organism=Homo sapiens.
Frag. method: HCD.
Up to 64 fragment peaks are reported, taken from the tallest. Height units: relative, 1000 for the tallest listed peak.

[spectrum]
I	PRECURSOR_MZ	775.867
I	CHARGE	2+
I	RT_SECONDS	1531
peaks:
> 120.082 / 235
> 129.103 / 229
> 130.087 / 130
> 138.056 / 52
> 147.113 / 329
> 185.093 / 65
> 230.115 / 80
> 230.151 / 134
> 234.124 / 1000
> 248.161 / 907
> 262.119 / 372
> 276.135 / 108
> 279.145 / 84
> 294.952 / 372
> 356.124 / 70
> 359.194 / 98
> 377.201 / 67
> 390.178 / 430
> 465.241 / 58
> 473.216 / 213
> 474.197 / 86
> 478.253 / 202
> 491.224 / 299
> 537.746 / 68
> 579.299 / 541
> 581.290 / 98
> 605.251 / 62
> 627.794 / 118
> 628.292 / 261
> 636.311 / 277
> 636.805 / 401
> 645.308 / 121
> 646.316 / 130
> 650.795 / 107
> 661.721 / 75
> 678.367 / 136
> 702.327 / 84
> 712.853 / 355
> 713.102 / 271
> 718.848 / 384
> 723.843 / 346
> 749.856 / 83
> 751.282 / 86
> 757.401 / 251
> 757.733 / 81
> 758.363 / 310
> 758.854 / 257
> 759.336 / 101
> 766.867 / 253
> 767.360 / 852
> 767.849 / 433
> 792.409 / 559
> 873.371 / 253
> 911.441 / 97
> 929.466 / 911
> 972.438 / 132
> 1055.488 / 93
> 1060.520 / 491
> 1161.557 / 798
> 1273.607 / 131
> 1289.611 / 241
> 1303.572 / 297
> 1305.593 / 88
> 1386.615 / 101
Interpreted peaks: 234.124 a2 | 929.466 y8 | 248.161 y2 | 767.360 precursor-NH3^2+ | 1161.557 y10 | 792.409 y7 | 579.299 y5 | 1060.520 y9 | 390.178 b3 | 636.805 y11-NH3^2+ | 718.848 y12^2+ | 262.119 b2 | 147.113 y1 | 491.224 b4 | 1303.572 b11 | 636.311 y11-H2O^2+ | 873.371 b7 | 766.867 precursor-H2O^2+ | 1289.611 y11 | 120.082 Imm-F | 129.103 y1-H2O | 473.216 b4-H2O | 478.253 y4 | 678.367 y6 | 230.151 y2-H2O | 972.438 b8 | 130.087 y1-NH3 | 645.308 y11^2+ | 276.135 internal-FQ | 759.336 b6 | 1386.615 b12-H2O | 359.194 y3-H2O | 581.290 y10^2+ | 1055.488 b9-H2O | 474.197 b4-NH3 | 230.115 internal-QT | 377.201 y3 | 605.251 b5-NH3 | 465.241 y8^2+
Rank 1: NFQTMHNVTTETK
Assignment confidence: high
Other candidates: none close
Mods: none; Molecular formula: C65H103N19O23S; Calculated monoisotopic mass: 1549.7195 Da; Matched intensity: 74%; Protein match: Lactosylceramide alpha-2,3-sialyltransferase (ST3GAL5, Q9UNP4); Stretches of unproven order: none